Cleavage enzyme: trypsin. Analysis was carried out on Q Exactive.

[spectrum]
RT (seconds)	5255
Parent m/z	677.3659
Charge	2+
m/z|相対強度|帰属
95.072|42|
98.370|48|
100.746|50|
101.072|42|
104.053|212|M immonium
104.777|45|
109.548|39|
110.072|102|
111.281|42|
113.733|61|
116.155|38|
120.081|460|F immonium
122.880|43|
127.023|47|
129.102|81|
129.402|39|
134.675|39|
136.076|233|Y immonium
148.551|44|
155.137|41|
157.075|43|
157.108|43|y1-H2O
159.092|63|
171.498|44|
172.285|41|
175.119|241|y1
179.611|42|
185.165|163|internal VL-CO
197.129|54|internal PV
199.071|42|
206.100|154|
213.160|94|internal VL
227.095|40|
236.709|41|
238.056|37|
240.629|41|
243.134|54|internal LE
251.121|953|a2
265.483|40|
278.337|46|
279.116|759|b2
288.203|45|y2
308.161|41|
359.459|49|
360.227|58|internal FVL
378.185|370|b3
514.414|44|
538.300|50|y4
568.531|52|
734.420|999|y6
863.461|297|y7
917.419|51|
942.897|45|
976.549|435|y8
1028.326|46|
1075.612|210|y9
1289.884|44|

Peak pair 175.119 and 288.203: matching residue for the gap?
The observed gap, 113.084, agrees with the residue mass of leucine or isoleucine (L/I), 113.084.

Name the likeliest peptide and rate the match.
1. MFVLEPVSYIR, 0.99

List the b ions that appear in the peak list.
b2 and b3.

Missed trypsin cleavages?
None.